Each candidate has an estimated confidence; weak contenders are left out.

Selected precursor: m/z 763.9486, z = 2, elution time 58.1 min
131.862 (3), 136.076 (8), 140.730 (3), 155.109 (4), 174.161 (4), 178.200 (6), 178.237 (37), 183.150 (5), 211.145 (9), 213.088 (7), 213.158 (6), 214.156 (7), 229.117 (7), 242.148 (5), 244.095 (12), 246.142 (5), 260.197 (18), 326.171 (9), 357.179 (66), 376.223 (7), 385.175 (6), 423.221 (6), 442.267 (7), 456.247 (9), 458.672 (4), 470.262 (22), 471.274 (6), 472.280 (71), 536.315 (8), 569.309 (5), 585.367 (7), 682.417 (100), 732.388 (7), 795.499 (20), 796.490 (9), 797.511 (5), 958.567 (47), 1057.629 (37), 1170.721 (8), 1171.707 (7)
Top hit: LDQLVYIPLPDLK, 99%
Calculated monoisotopic mass: 1525.8756 Da; Mass error: +4.6 ppm; Intensity explained: 81%; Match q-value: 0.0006; Order taken from the database: L1-D2, P10-D11, L12-K13
Ion assignments: y2 260.197; y4 472.280; y5 585.367; y6 682.417; y7 795.499; y8 958.567; y9 1057.629; y10 1170.721; b2 229.117; b3 357.179; b4 470.262; b6 732.388; y8-NH3++ 471.274; a4 442.267; internal-IP-CO 183.150; internal-IP 211.145; internal-PD 213.088; internal-QL-CO 214.156; internal-QL 242.148; internal-DQ 244.095; internal-LPD 326.171; internal-LVY 376.223; internal-DQLV 456.247; Y immonium 136.076

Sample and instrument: Organism: Pyropia haitanensis. Conditions of this sample: material: thalli; treatment: hydrated (control). Protein digestion was performed with trypsin. The spectra come from Orbitrap Fusion Lumos, and fragmentation was by HCD.